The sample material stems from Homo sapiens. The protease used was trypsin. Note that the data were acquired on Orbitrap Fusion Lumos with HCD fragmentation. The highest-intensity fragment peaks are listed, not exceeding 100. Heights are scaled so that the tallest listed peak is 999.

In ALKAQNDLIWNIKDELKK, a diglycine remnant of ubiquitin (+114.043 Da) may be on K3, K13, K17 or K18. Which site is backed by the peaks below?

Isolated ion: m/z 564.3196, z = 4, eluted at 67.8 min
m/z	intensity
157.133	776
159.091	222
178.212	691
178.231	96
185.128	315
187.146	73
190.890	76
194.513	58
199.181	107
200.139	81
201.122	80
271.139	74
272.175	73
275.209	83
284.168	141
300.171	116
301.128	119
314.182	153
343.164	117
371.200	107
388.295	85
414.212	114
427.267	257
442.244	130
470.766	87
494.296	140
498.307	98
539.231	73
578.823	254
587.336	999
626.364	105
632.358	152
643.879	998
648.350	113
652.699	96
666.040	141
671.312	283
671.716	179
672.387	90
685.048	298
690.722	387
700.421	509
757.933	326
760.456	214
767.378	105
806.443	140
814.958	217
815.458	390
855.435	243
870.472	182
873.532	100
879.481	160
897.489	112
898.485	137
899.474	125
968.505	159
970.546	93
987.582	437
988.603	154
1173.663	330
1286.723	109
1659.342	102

When tested against y9²⁺ at 587.336, y10²⁺ at 643.879 and y11²⁺ at 700.421, the placement at K3 holds and the placement at K13 does not. What is seen for y9²⁺ at 587.336, y10²⁺ at 643.879 and y11²⁺ at 700.421 fits K3 and does not fit K17. For y9²⁺ at 587.336, y10²⁺ at 643.879 and y11²⁺ at 700.421, K3 gives a match and placement on K18 gives none. site: K3 | peptide: ALK[GG]AQNDLIWNIKDELKK.

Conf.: 99%
Peak assignments: 157.133 [a2], 159.091 [Imm-W], 185.128 [b2], 272.175 [internal IW-CO], 275.209 [y2], 300.171 [internal IW], 301.128 [internal WN], 314.182 [internal K[GG]A], 343.164 [internal NDL], 388.295 [y3], 414.212 [internal IWN], 427.267 [b3], 442.244 [internal K[GG]AQ], 494.296 [y8²⁺], 498.307 [b4], 578.823 [y9-NH3²⁺], 587.336 [y9²⁺], 626.364 [b5], 632.358 [y5], 643.879 [y10²⁺], 690.722 [y16³⁺], 700.421 [y11²⁺], 757.933 [y12²⁺], 760.456 [y6], 806.443 [y13-NH3²⁺], 814.958 [y13²⁺], 815.458 [y13²⁺+i], 855.435 [b7], 870.472 [y14-NH3²⁺], 873.532 [y7], 968.505 [b8], 970.546 [y8-NH3], 987.582 [y8], 1173.663 [y9]